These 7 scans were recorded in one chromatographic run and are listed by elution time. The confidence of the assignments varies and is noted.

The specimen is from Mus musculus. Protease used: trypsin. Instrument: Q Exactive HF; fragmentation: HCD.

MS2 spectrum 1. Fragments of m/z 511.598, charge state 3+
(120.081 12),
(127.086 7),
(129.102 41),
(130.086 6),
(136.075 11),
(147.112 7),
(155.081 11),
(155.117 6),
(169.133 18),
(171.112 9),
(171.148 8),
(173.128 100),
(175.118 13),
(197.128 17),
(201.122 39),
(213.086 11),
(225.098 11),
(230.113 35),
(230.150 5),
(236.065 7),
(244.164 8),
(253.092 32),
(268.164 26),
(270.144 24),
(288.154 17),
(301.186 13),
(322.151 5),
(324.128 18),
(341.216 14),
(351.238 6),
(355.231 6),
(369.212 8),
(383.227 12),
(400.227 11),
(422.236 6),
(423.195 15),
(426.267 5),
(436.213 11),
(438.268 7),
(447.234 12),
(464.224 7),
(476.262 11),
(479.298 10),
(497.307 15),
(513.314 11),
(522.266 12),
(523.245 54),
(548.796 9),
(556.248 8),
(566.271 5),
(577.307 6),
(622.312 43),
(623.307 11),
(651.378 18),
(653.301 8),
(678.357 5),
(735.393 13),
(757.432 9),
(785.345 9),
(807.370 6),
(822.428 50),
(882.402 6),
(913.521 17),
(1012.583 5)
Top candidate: KTPVAPGPPSHFSPN
Estimated probability: 0.85
Alternative assignments: other (0.15)
Modified residues: none | Formula: C70H105N19O20 | Backbone bonds with an ion: 6 of 14
Peak annotations:
(120.081 12) [imm F],
(127.086 7) [?],
(129.102 41) [?],
(130.086 6) [?],
(136.075 11) [?],
(147.112 7) [?],
(155.081 11) [?],
(155.117 6) [?],
(169.133 18) [?],
(171.112 9) [?],
(171.148 8) [?],
(173.128 100) [?],
(175.118 13) [?],
(197.128 17) [?],
(201.122 39) [?],
(213.086 11) [y2-NH3],
(225.098 11) [?],
(230.113 35) [y2],
(230.150 5) [b2],
(236.065 7) [?],
(244.164 8) [?],
(253.092 32) [?],
(268.164 26) [?],
(270.144 24) [?],
(288.154 17) [?],
(301.186 13) [?],
(322.151 5) [?],
(324.128 18) [?],
(341.216 14) [?],
(351.238 6) [?],
(355.231 6) [?],
(369.212 8) [?],
(383.227 12) [?],
(400.227 11) [?],
(422.236 6) [?],
(423.195 15) [?],
(426.267 5) [b4],
(436.213 11) [?],
(438.268 7) [?],
(447.234 12) [?],
(464.224 7) [?],
(476.262 11) [?],
(479.298 10) [b5-H2O],
(497.307 15) [b5],
(513.314 11) [?],
(522.266 12) [?],
(523.245 54) [?],
(548.796 9) [?],
(556.248 8) [?],
(566.271 5) [?],
(577.307 6) [?],
(622.312 43) [?],
(623.307 11) [?],
(651.378 18) [b7],
(653.301 8) [?],
(678.357 5) [?],
(735.393 13) [?],
(757.432 9) [?],
(785.345 9) [y7],
(807.370 6) [?],
(822.428 50) [?],
(882.402 6) [y8],
(913.521 17) [?],
(1012.583 5) [?]

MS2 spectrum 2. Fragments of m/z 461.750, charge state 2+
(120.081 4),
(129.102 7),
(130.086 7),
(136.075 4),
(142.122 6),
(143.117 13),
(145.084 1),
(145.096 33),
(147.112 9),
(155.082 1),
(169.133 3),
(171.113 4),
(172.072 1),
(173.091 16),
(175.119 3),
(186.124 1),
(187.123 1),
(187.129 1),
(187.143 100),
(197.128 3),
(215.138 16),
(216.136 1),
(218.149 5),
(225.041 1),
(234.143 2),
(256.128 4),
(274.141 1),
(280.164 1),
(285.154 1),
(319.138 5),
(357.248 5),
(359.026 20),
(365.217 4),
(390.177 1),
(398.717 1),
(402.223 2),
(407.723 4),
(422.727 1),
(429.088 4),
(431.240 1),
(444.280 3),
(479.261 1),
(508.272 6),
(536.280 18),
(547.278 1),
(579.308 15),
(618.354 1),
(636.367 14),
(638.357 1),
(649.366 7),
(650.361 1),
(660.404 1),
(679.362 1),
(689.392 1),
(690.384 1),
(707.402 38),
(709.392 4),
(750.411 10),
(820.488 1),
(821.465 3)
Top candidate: TATLGNFAK
Estimated probability: 0.99
Modified residues: none | Formula: C41H67N11O13 | Backbone bonds with an ion: 7 of 8
Peak annotations:
(120.081 4) [imm F],
(129.102 7) [y1-H2O],
(130.086 7) [y1-NH3],
(136.075 4) [?],
(142.122 6) [?],
(143.117 13) [?],
(145.084 1) [?],
(145.096 33) [a2],
(147.112 9) [y1],
(155.082 1) [b2-H2O],
(169.133 3) [?],
(171.113 4) [?],
(172.072 1) [?],
(173.091 16) [b2],
(175.119 3) [?],
(186.124 1) [?],
(187.123 1) [?],
(187.129 1) [?],
(187.143 100) [?],
(197.128 3) [?],
(215.138 16) [?],
(216.136 1) [?],
(218.149 5) [y2],
(225.041 1) [?],
(234.143 2) [?],
(256.128 4) [b3-H2O],
(274.141 1) [b3],
(280.164 1) [?],
(285.154 1) [int LGN],
(319.138 5) [int GNF],
(357.248 5) [?],
(359.026 20) [?],
(365.217 4) [y3],
(390.177 1) [int GNFA],
(398.717 1) [?],
(402.223 2) [y8-H2O^2+],
(407.723 4) [?],
(422.727 1) [?],
(429.088 4) [?],
(431.240 1) [?],
(444.280 3) [?],
(479.261 1) [y4],
(508.272 6) [?],
(536.280 18) [y5],
(547.278 1) [?],
(579.308 15) [?],
(618.354 1) [?],
(636.367 14) [?],
(638.357 1) [?],
(649.366 7) [y6],
(650.361 1) [?],
(660.404 1) [?],
(679.362 1) [?],
(689.392 1) [?],
(690.384 1) [?],
(707.402 38) [?],
(709.392 4) [?],
(750.411 10) [y7],
(820.488 1) [?],
(821.465 3) [?]

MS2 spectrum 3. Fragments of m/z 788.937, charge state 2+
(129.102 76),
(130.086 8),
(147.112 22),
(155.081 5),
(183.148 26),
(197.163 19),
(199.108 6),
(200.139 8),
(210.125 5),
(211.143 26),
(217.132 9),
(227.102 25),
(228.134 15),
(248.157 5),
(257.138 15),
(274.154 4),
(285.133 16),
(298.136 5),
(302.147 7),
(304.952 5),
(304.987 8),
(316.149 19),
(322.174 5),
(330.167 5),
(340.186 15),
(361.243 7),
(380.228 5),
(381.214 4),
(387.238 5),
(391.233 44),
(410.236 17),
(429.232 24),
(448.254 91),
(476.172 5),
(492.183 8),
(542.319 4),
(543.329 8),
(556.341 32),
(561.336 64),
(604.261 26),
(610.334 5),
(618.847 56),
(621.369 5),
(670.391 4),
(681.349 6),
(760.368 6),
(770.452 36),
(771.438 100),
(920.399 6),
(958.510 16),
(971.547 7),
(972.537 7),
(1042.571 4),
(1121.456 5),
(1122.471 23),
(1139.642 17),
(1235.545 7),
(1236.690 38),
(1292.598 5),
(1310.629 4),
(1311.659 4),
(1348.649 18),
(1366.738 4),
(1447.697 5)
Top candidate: LPEPPASLTNPPSKK via the M+1 peak
Estimated probability: 0.99
Modified residues: none | Formula: C71H118N18O22 | Backbone bonds with an ion: 9 of 14
Peak annotations:
(129.102 76) [y1-H2O],
(130.086 8) [y1-NH3],
(147.112 22) [y1],
(155.081 5) [?],
(183.148 26) [a2],
(197.163 19) [?],
(199.108 6) [?],
(200.139 8) [?],
(210.125 5) [?],
(211.143 26) [b2],
(217.132 9) [?],
(227.102 25) [?],
(228.134 15) [?],
(248.157 5) [?],
(257.138 15) [?],
(274.154 4) [?],
(285.133 16) [?],
(298.136 5) [?],
(302.147 7) [?],
(304.952 5) [?],
(304.987 8) [?],
(316.149 19) [?],
(322.174 5) [b3-H2O],
(330.167 5) [?],
(340.186 15) [b3],
(361.243 7) [?],
(380.228 5) [?],
(381.214 4) [?],
(387.238 5) [?],
(391.233 44) [?],
(410.236 17) [int PPSK],
(429.232 24) [?],
(448.254 91) [?],
(476.172 5) [?],
(492.183 8) [?],
(542.319 4) [?],
(543.329 8) [?],
(556.341 32) [y5],
(561.336 64) [?],
(604.261 26) [?],
(610.334 5) [y12-NH3^2+],
(618.847 56) [y12^2+],
(621.369 5) [?],
(670.391 4) [y6],
(681.349 6) [?],
(760.368 6) [?],
(770.452 36) [?],
(771.438 100) [y7],
(920.399 6) [?],
(958.510 16) [?],
(971.547 7) [y9],
(972.537 7) [?],
(1042.571 4) [y10],
(1121.456 5) [?],
(1122.471 23) [?],
(1139.642 17) [y11],
(1235.545 7) [?],
(1236.690 38) [y12],
(1292.598 5) [?],
(1310.629 4) [?],
(1311.659 4) [?],
(1348.649 18) [?],
(1366.738 4) [?],
(1447.697 5) [?]

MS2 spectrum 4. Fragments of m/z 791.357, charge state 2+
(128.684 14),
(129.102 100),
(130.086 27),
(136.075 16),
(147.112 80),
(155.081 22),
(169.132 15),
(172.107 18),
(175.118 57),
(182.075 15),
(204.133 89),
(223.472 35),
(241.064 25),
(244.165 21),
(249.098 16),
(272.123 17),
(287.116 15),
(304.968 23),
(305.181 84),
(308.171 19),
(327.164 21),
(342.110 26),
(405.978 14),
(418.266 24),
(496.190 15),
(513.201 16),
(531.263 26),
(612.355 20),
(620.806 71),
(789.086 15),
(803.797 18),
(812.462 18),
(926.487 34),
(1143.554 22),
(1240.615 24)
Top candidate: C(pyrocam)PTPGC(cam)NSLGHLTGK
Estimated probability: 0.75
Alternative assignments: other (0.25)
Peak annotations:
(128.684 14) [?],
(129.102 100) [y1-H2O],
(130.086 27) [y1-NH3],
(136.075 16) [?],
(147.112 80) [y1],
(155.081 22) [int PG],
(169.132 15) [?],
(172.107 18) [?],
(175.118 57) [?],
(182.075 15) [?],
(204.133 89) [y2],
(223.472 35) [?],
(241.064 25) [b2],
(244.165 21) [?],
(249.098 16) [?],
(272.123 17) [?],
(287.116 15) [?],
(304.968 23) [?],
(305.181 84) [y3],
(308.171 19) [int LGH],
(327.164 21) [?],
(342.110 26) [b3],
(405.978 14) [?],
(418.266 24) [y4],
(496.190 15) [b5],
(513.201 16) [?],
(531.263 26) [?],
(612.355 20) [?],
(620.806 71) [y12^2+],
(789.086 15) [?],
(803.797 18) [?],
(812.462 18) [y8],
(926.487 34) [?],
(1143.554 22) [y11],
(1240.615 24) [y12]

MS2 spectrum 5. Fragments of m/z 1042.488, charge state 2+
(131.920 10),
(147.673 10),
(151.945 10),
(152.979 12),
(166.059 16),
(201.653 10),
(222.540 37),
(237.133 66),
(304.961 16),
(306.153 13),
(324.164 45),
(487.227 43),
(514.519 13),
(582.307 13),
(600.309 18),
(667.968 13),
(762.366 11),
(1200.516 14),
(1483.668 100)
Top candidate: VHSYLPWHNSTPESWSR via the M+1 peak
Estimated probability: 0.90
Modified residues: none | Formula: C95H131N27O27 | Backbone bonds with an ion: 4 of 16
Peak annotations:
(131.920 10) [?],
(147.673 10) [?],
(151.945 10) [?],
(152.979 12) [?],
(166.059 16) [?],
(201.653 10) [?],
(222.540 37) [?],
(237.133 66) [b2],
(304.961 16) [?],
(306.153 13) [b3-H2O],
(324.164 45) [b3],
(487.227 43) [b4],
(514.519 13) [?],
(582.307 13) [?],
(600.309 18) [b5],
(667.968 13) [?],
(762.366 11) [?],
(1200.516 14) [?],
(1483.668 100) [y12]

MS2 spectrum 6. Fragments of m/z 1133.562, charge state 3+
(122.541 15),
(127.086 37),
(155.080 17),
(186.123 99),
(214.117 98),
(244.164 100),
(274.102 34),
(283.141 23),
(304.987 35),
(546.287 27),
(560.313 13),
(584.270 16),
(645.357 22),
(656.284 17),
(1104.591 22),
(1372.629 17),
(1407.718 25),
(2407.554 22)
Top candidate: NVSEGPPPSFQTPVNTVSSASHATSTAVVSSQPK via the M+3 peak
Estimated probability: 0.60
Alternative assignments: other (0.40)
Peak annotations:
(122.541 15) [?],
(127.086 37) [int GP-CO],
(155.080 17) [int GP],
(186.123 99) [a2],
(214.117 98) [b2],
(244.164 100) [y2],
(274.102 34) [int SEG],
(283.141 23) [b3-H2O],
(304.987 35) [?],
(546.287 27) [y5],
(560.313 13) [?],
(584.270 16) [b6],
(645.357 22) [y6],
(656.284 17) [?],
(1104.591 22) [y11],
(1372.629 17) [?],
(1407.718 25) [?],
(2407.554 22) [?]

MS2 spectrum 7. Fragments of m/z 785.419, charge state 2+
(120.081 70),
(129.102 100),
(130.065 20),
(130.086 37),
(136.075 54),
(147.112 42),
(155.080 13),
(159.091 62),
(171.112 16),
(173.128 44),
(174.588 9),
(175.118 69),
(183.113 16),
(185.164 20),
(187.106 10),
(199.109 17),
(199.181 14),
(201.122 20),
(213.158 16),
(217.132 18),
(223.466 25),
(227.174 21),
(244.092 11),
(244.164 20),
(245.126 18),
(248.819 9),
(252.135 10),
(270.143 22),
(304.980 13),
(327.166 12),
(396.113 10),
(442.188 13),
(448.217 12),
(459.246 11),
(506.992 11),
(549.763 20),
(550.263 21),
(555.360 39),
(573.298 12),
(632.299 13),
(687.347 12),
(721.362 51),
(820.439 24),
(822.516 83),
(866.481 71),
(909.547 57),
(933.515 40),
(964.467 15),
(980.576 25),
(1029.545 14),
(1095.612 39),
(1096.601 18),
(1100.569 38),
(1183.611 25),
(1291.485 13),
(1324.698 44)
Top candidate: FPTQDASPVAPLGLR via the M+1 peak
Estimated probability: 0.95
Modified residues: none | Formula: C71H113N19O21 | Backbone bonds with an ion: 7 of 14
Peak annotations:
(120.081 70) [imm F],
(129.102 100) [?],
(130.065 20) [?],
(130.086 37) [?],
(136.075 54) [?],
(147.112 42) [?],
(155.080 13) [?],
(159.091 62) [?],
(171.112 16) [?],
(173.128 44) [?],
(174.588 9) [?],
(175.118 69) [y1],
(183.113 16) [?],
(185.164 20) [?],
(187.106 10) [?],
(199.109 17) [?],
(199.181 14) [?],
(201.122 20) [?],
(213.158 16) [?],
(217.132 18) [a2],
(223.466 25) [?],
(227.174 21) [?],
(244.092 11) [?],
(244.164 20) [?],
(245.126 18) [b2],
(248.819 9) [?],
(252.135 10) [?],
(270.143 22) [?],
(304.980 13) [?],
(327.166 12) [int PTQ],
(396.113 10) [?],
(442.188 13) [int PTQD],
(448.217 12) [?],
(459.246 11) [?],
(506.992 11) [?],
(549.763 20) [?],
(550.263 21) [?],
(555.360 39) [y5],
(573.298 12) [?],
(632.299 13) [?],
(687.347 12) [?],
(721.362 51) [?],
(820.439 24) [?],
(822.516 83) [y8],
(866.481 71) [?],
(909.547 57) [y9],
(933.515 40) [?],
(964.467 15) [?],
(980.576 25) [y10],
(1029.545 14) [?],
(1095.612 39) [y11],
(1096.601 18) [?],
(1100.569 38) [?],
(1183.611 25) [?],
(1291.485 13) [?],
(1324.698 44) [y13]